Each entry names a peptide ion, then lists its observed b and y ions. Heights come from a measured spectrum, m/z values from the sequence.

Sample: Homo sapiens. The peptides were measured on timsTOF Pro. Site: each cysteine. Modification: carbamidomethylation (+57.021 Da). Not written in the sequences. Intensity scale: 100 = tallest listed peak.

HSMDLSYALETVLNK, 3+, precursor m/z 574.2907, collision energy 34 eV
471.166 (46) = b(4)
584.250 (44) = b(5)
671.282 (100) = b(6)
703.398 (28) = y(6)
816.483 (32) = y(7)
834.345 (22) = b(7)
905.382 (14) = b(8)
1018.466 (37) = b(9)
1050.583 (26) = y(9)

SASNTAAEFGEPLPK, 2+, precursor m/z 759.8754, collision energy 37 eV
246.108 (52) = b(3)
357.250 (70) = y(3)
360.151 (19) = b(4)
454.302 (100) = y(4)
461.199 (28) = b(5)
532.236 (42) = b(6)
603.273 (45) = b(7)
640.366 (74) = y(6)
732.316 (89) = b(8)
787.435 (31) = y(7)
879.384 (26) = b(9)
916.477 (32) = y(8)
987.515 (65) = y(9)
1058.552 (82) = y(10)
1065.448 (46) = b(11)
1159.599 (19) = y(11)
1273.642 (33) = y(12)
1275.585 (27) = b(13)

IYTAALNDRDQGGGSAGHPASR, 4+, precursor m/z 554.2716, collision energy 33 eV
277.155 (43) = b(2)
378.202 (44) = b(3)
430.241 (100) = y(4)
567.283 (18) = b(10)^2+
567.300 (38) = y(5)
624.321 (22) = y(6)
695.358 (47) = y(7)
782.390 (16) = y(8)
791.359 (37) = y(16)^2+
847.901 (69) = y(17)^2+
883.420 (36) = y(18)^2+
896.433 (40) = y(10)
918.938 (57) = y(19)^2+
953.455 (23) = y(11)
969.462 (37) = y(20)^2+

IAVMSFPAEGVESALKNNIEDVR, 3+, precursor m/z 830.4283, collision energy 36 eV
284.197 (67) = b(3)
502.269 (33) = b(5)
586.325 (50) = y(10)^2+
629.841 (69) = y(11)^2+
745.384 (37) = y(6)
920.974 (100) = y(17)^2+
986.514 (85) = b(19)^2+
987.522 (39) = y(8)
994.508 (36) = y(18)^2+
1038.024 (60) = y(19)^2+
1103.544 (83) = y(20)^2+

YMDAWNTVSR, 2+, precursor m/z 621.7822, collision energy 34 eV
410.138 (97) = b(3)
481.175 (63) = b(4)
576.310 (64) = y(5)
762.389 (77) = y(6)
833.426 (100) = y(7)
948.453 (54) = y(8)
1079.494 (23) = y(9)

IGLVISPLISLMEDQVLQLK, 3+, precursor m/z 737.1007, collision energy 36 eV
260.197 (52) = y(2)
284.197 (100) = b(3)
383.265 (74) = b(4)
388.255 (69) = y(3)
501.340 (81) = y(4)
600.408 (74) = y(5)
728.466 (89) = y(6)
793.518 (94) = b(8)
843.493 (38) = y(7)
906.602 (53) = b(9)
972.536 (93) = y(8)
1103.577 (65) = y(9)
1216.661 (51) = y(10)

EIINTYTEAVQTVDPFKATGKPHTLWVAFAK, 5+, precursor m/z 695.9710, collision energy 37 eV
243.134 (69) = b(2)
365.218 (86) = y(3)
436.255 (65) = y(4)
571.309 (55) = b(5)
585.327 (100) = y(10)^2+
721.403 (25) = y(6)
763.928 (65) = y(14)^2+
935.535 (50) = y(8)
950.036 (40) = y(17)^2+
964.462 (48) = b(8)
1072.594 (11) = y(9)
1107.607 (75) = y(20)^2+
1169.647 (58) = y(10)
1526.848 (60) = y(14)